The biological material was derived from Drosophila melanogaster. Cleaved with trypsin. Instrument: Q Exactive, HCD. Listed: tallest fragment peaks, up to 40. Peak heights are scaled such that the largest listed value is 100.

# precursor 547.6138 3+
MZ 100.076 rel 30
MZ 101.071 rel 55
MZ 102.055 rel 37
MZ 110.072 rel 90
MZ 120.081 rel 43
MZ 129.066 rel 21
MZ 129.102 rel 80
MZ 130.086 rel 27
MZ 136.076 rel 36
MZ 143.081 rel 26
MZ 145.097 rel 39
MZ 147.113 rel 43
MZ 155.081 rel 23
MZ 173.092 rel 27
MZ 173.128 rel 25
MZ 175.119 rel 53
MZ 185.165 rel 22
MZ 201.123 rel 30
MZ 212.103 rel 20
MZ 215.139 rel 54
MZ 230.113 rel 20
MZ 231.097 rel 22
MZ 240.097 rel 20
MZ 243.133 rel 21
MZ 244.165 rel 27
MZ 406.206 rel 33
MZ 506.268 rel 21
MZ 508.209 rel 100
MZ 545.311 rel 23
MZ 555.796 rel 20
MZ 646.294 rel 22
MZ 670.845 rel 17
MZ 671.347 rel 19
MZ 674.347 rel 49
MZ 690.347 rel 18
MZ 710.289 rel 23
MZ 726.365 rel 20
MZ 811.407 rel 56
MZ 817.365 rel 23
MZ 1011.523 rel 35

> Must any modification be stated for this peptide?
Nope.

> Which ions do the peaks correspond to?
m/z 175.119: y1
m/z 674.347: y5
m/z 811.407: y6
m/z 406.206: y6^2
m/z 1011.523: y8
m/z 506.268: y8^2
m/z 555.796: y9^2
m/z 670.845: y11^2
m/z 173.092: b2
m/z 726.365: y12-NH3^2
m/z 155.081: b2-H2O
m/z 145.097: a2
m/z 101.071: imm. Q
m/z 102.055: imm. E
m/z 110.072: imm. H
m/z 671.347: y11^2 M+1

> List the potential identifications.
ATQTEVSLHELQER - confident, 99%

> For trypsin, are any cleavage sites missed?
Count: 0.

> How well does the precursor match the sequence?
The calculated m/z comes out at 547.6128, for an error of +1.8 ppm.

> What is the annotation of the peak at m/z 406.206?
The peak at m/z 406.206 belongs to y6^2, i.e. the last 6 residues (HELQER), charge 2+.

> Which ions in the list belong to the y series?
y1, y5, y6, y8, y9 and y11.